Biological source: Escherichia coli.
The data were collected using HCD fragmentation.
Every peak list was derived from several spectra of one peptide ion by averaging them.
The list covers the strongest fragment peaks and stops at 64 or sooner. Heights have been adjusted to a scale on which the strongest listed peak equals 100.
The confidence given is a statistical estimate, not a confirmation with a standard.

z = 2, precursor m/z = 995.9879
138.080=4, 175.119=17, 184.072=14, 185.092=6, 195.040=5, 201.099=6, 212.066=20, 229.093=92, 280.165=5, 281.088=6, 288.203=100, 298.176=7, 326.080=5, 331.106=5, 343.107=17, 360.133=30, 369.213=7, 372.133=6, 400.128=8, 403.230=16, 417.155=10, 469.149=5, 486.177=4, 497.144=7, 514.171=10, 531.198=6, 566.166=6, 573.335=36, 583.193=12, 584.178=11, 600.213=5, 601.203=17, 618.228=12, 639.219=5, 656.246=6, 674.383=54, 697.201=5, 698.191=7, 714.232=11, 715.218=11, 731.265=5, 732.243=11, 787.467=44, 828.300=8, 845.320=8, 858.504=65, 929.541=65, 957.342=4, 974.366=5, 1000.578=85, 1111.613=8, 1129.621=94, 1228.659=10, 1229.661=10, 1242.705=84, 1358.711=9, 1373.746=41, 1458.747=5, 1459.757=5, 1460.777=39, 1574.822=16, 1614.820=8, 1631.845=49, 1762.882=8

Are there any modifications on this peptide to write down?
None.

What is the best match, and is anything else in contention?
{"NNMGNSMLEAAALTGLDLR": "near certain"}

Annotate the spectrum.
175.119 [y(1)], 288.203 [y(2)], 403.230 [y(3)], 573.335 [y(5)], 674.383 [y(6)], 787.467 [y(7)], 858.504 [y(8)], 929.541 [y(9)], 1000.578 [y(10)], 1129.621 [y(11)], 1242.705 [y(12)], 1373.746 [y(13)], 1460.777 [y(14)], 1574.822 [y(15)], 1631.845 [y(16)], 1762.882 [y(17)], 229.093 [b(2)], 360.133 [b(3)], 417.155 [b(4)], 531.198 [b(5)], 618.228 [b(6)], 1111.613 [y(11)-H2O], 1614.820 [y(16)-NH3], 212.066 [b(2)-NH3], 343.107 [b(3)-NH3], 400.128 [b(4)-NH3], 514.171 [b(5)-NH3], 601.203 [b(6)-NH3], 731.265 [b(7)-H2O], 732.243 [b(7)-NH3], 845.320 [b(8)-NH3], 974.366 [b(9)-NH3], 201.099 [a(2)]